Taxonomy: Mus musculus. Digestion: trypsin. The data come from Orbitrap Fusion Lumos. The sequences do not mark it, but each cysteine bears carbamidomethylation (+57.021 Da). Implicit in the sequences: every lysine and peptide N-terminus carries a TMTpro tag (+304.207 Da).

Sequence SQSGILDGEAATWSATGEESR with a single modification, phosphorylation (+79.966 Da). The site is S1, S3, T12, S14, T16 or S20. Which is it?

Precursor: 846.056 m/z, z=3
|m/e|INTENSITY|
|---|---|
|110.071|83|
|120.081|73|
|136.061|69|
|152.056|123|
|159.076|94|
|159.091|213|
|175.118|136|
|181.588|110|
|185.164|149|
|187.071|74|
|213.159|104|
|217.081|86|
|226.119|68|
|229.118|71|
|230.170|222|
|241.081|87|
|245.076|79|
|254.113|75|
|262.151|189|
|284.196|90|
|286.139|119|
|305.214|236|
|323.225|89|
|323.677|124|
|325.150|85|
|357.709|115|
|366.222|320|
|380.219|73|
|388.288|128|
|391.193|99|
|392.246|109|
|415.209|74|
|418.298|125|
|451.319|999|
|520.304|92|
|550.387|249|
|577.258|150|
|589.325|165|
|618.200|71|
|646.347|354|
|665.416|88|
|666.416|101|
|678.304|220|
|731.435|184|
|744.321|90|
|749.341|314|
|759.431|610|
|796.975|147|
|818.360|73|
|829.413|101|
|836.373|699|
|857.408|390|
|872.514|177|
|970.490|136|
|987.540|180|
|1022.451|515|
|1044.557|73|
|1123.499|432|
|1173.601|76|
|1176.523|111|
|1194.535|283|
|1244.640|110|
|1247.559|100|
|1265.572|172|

Evidence: b1 at 392.246 and b2 at 520.304. Fits S3. Does not fit S1. There is a fit between b5 at 857.408, y10 at 1123.499 and y11 at 1194.535 and S3, and none between b5 at 857.408, y10 at 1123.499 and y11 at 1194.535 and T12. The fragment evidence, y8 at 836.373, y9 at 1022.451 and y10 at 1123.499, agrees with S3 but not with S14. S3 carries the modification: SQS[Phospho]GILDGEAATWSATGEESR.

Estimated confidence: high
Annotation: y1 (175.118); y2 (262.151); y3 (391.193); y5 (577.258); y6 (678.304); y7 (749.341); y8 (836.373); y9 (1022.451); y10 (1123.499); y11 (1194.535); y12 (1265.572); b1 (392.246); b2 (520.304); b4 (744.321); b5 (857.408); b6 (970.490); y8-H2O (818.360); y11-H2O (1176.523); y12-H2O (1247.559); b3-H3PO4 (589.325); b4-H3PO4 (646.347); b5-H3PO4 (759.431); b6-H3PO4 (872.514); b7-H3PO4 (987.540); b8-H3PO4 (1044.557); b9-H3PO4 (1173.601); b10-H3PO4 (1244.640); a5 (829.413); int(SA) (159.076); int(GE) (187.071); int(ES) (217.081); int(LD) (229.118); int(GIL) (284.196); int(LDG) (286.139); immonium W (159.091); tag ion (305.214)